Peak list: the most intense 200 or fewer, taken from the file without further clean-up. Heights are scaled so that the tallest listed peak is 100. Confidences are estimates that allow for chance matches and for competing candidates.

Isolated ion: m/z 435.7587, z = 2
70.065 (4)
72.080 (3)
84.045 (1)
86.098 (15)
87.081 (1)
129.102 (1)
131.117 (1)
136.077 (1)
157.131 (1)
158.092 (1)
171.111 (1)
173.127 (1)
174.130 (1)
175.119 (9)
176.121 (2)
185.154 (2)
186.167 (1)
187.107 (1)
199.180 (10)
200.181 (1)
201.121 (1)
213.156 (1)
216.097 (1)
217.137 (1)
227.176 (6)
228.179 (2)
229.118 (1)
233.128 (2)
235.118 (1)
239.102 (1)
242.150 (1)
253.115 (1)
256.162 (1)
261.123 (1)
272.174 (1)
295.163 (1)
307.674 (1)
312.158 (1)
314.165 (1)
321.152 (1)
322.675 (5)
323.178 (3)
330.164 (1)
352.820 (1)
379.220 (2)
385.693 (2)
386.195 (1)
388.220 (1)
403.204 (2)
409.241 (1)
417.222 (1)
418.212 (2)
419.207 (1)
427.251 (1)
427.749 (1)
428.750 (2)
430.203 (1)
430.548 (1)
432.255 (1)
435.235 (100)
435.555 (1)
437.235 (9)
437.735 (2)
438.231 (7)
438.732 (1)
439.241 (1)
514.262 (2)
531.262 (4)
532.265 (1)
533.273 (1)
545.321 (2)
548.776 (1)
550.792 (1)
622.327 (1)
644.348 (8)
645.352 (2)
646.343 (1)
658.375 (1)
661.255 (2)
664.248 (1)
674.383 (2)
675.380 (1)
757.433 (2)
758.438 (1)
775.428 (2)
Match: LLIQNNR
Confidence: good
Mods: none
Monoisotopic mass: 869.5083 Da
Precursor error: -6.3 ppm
Intensity explained: 29%
Measured neutral mass: 869.503 Da
Annotation: 84.05 imm(Q-NH3), 86.10 imm(L/I), 158.09 y1-NH3, 175.12 y1, 176.12 y1 isotope, 199.18 a2, 227.18 b2, 228.18 b2 isotope, 242.15 int IQ, 314.17 y5-NH3++, 322.68 y5++, 323.18 y5++ isotope, 379.22 y6++, 403.20 y3, 427.25 prec-NH3++, 531.26 y4, 532.27 y4 isotope, 644.35 y5, 645.35 y5 isotope, 757.43 y6, 758.44 y6 isotope

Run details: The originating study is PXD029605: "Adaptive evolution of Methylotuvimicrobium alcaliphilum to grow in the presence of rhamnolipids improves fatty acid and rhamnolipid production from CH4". Biological source: Methylotuvimicrobium alcaliphilum 20Z. The sample: material: cells; medium: Pi medium with methane. The digesting enzyme was trypsin. Recorded on 6550 iFunnel Q-TOF LC/MS.